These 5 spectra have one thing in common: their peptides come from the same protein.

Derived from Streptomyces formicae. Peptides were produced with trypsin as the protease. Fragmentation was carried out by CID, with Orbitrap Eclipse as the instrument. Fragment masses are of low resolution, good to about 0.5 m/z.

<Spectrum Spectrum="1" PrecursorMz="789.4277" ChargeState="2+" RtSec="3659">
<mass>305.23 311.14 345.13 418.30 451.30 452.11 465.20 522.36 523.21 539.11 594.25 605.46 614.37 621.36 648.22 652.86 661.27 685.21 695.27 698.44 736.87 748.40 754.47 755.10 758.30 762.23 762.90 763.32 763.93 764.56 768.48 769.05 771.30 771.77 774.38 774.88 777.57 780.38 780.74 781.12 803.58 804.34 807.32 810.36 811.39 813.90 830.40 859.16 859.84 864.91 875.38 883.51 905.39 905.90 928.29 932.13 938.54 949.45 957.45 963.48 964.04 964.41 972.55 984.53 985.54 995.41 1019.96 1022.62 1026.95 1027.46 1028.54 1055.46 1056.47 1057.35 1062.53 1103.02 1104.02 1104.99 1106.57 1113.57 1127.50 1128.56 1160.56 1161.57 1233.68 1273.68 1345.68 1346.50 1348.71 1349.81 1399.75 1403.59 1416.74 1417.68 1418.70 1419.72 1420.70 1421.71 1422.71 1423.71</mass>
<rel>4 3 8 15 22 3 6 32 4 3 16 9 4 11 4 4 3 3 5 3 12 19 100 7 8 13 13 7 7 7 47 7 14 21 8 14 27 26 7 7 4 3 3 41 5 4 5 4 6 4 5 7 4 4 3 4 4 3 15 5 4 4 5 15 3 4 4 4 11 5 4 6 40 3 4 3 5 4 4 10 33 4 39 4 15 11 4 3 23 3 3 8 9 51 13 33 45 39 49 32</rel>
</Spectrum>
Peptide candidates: {"(tmtpro)-C(cam)ETDFVAK(tmtpro)": 0.99}
Peak labels:
768.48 y4
810.36 b4
1056.47 b6
1127.50 b7
522.36 y2
780.38 parent-H2O++
451.30 y1
594.25 b2
957.45 b5
984.53 y6
621.36 y3
1113.57 y7
883.51 y5
465.20 b1
695.27 b3
811.39 b4 iso1
1128.56 b7 iso1
523.21 y2 iso1
985.54 y6 iso1
452.11 y1 iso1
1057.35 b6 iso1

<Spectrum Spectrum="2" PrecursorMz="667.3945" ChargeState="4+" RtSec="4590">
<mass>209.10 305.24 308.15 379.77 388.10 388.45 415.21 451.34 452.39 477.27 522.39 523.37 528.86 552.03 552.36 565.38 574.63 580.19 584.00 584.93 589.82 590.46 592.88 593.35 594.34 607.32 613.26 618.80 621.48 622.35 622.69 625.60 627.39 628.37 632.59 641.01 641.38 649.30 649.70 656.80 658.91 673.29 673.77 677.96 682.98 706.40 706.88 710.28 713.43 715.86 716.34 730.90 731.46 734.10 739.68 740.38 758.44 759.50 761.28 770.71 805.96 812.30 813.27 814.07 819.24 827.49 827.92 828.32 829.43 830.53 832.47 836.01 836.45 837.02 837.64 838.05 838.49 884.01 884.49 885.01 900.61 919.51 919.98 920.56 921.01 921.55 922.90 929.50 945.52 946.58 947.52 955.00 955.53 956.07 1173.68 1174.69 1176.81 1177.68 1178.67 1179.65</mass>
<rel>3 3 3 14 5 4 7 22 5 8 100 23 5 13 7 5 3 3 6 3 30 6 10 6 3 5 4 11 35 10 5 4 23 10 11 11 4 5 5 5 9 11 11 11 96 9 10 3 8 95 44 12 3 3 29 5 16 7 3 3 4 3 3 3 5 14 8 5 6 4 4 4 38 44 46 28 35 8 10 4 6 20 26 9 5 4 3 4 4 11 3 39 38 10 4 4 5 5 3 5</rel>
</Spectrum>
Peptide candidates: {"(tmtpro)-GDK(tmtpro)FQAVANNLAAHVAK(tmtpro)": 0.99}
Peak labels:
522.39 y2
682.98 b14+++
715.86 b15+++
955.00 b13++
621.48 y3
739.68 b16+++
919.98 b12++
523.37 y2 iso1
451.34 y1
758.44 y4
379.77 y4++
827.49 b10++
730.90 y15+++
677.96 b7++
884.49 b11++
592.88 b5++
622.35 y3 iso1
706.88 y11++
713.43 b8++
477.27 b2
759.50 y4 iso1
829.43 y5
900.61 y6
452.39 y1 iso1
830.53 y5 iso1
805.96 y13++

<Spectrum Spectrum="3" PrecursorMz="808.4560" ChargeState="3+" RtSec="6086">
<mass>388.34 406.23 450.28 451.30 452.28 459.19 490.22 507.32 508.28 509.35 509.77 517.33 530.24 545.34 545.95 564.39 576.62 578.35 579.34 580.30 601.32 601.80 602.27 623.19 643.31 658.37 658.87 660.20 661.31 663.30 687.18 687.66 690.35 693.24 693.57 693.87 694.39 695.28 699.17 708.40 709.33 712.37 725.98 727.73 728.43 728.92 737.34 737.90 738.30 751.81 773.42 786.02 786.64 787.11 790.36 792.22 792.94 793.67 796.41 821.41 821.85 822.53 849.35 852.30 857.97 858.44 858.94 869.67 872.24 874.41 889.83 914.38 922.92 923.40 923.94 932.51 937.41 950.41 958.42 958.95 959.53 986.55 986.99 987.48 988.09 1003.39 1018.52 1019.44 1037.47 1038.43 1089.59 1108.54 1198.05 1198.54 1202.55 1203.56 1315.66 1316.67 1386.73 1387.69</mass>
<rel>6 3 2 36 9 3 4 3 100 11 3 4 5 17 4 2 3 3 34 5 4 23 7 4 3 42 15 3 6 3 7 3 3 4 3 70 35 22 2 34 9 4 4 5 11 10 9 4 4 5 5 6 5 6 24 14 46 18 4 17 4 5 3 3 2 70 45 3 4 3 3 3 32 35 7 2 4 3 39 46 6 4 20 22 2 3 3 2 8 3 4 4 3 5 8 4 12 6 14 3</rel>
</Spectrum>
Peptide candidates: {"(tmtpro)-TSPADLEALLASEIEAGK(tmtpro)": 0.99}
Peak labels:
508.28 y2
858.44 b14++
693.87 b11++
958.95 b16++
792.94 b13-H2O++
658.37 b10++
451.30 y1
923.40 b15++
708.40 y4
579.34 y3
601.80 b9++
987.48 b17++
821.41 y5
545.34 b8++
1386.73 b11
1315.66 b10
728.43 b12-H2O++
509.35 y2 iso1
709.33 y4 iso1
737.34 b12++
452.28 y1 iso1
1202.55 b9
1037.47 y7
661.31 b4
1316.67 b10 iso1
580.30 y3 iso1
1108.54 y8
1203.56 b9 iso1
1089.59 b8
1038.43 y7 iso1
1387.69 b11 iso1
643.31 b4-H2O
690.35 y4-H2O
1018.52 b7
406.23 b1
932.51 y6-H2O

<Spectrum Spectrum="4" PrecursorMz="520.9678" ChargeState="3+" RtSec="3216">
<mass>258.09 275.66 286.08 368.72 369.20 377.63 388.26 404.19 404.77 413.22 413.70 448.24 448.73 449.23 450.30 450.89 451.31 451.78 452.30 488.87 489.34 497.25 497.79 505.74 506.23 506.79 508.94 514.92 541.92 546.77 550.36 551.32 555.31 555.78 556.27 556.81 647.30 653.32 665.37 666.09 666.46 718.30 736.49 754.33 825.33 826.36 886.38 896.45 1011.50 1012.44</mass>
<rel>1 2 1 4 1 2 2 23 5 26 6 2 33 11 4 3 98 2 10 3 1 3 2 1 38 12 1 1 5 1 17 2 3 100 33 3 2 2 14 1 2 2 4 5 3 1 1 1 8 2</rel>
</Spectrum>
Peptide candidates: {"(tmtpro)-ANYTAADVK(tmtpro)": 0.99}
Peak labels:
555.78 b8++
451.31 y1
506.23 b7++
448.73 b6++
413.22 b5++
404.19 y5++ or b5-H2O++
550.36 y2
665.37 y3
1011.50 b7
754.33 b4
736.49 y4
497.25 b7-H2O++
825.33 b5
1012.44 b7 iso1
551.32 y2 iso1
896.45 b6
826.36 b5 iso1

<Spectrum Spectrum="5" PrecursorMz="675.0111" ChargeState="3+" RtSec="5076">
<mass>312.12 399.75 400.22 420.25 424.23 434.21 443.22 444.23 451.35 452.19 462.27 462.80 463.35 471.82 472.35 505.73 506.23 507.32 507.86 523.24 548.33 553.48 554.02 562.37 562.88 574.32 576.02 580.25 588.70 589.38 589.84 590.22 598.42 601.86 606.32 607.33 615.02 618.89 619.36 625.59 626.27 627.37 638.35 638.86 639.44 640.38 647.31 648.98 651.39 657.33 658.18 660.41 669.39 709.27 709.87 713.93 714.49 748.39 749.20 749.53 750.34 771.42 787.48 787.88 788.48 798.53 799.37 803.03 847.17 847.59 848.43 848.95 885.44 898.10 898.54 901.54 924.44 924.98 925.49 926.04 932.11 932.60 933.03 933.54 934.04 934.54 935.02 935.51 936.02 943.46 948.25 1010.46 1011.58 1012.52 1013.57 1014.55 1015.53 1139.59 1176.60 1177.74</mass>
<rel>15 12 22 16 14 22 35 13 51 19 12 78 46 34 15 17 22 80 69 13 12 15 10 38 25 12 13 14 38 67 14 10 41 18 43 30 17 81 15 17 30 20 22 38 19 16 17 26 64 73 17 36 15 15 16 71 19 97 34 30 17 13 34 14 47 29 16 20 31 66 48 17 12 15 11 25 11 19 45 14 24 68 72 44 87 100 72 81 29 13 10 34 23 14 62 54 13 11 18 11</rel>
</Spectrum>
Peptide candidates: {"(tmtpro)-FAQFSGAYVAAYMHR": 0.99}
Peak labels:
748.39 y6
507.32 b7++
847.59 y7 or b13-H2O++
651.39 b3
1013.57 b7
606.32 y4
588.70 b8++
443.22 y3
1010.46 y8
749.20 y6 iso1
798.53 b4
1011.58 y8 iso1
638.35 b9++
924.98 b14++
1176.60 b8
505.73 y8++
799.37 b4 iso1
312.12 y2
424.23 y7++ or a1
444.23 y3 iso1
885.44 b5
1177.74 b8 iso1

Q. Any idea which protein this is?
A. Elongation factor Ts (tsf, A0A291QGI1).

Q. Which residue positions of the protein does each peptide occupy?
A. ANYTAADVK (2-10), CETDFVAK (80-87), GDKFQAVANNLAAHVAK (88-104), TSPADLEALLASEIEAGK (105-122), FAQFSGAYVAAYMHR (144-158).

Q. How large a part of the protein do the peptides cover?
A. 24% (67 of 278 residues).